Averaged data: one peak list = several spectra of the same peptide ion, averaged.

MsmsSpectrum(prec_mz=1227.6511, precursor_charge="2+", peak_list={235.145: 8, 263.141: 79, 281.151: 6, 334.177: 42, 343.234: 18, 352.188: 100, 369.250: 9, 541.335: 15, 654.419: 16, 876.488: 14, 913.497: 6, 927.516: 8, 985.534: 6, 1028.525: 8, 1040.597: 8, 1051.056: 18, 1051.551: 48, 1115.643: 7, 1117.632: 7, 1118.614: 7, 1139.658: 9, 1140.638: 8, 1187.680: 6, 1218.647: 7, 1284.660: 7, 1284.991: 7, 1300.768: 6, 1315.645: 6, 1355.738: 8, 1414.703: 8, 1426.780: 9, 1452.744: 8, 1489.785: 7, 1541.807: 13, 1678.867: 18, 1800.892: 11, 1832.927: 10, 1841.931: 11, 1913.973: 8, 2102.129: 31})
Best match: IALLAMYHDASEVLTGDLPTPVK [0.99]
Mods: none; Molecular formula: C111H180N26O34S; Protein match: 5'-deoxynucleotidase YfbR (yfbR, P76491); Position in protein: 61-83; Protein's organism: Escherichia coli; Order not fixed by the main ion series: I1-M6, S11-E12, T15-D17, P19-T20, P21-K23
Interpreted peaks: 1678.87 [y16], 343.23 [y3], 654.42 [y6], 541.34 [y5], 1541.81 [y15], 1800.89 [b17], 1841.93 [y17], 1426.78 [y14], 1139.66 [y11], 369.25 [internal-ALLA], 1028.53 [b9], 1414.70 [b13], 1040.60 [y10], 1355.74 [y13], 1913.97 [b18], 927.52 [y9], 1218.65 [precursor-18^2], 1315.65 [b12], 913.50 [b8]

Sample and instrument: Sample origin: Escherichia coli. The fragments were produced by HCD.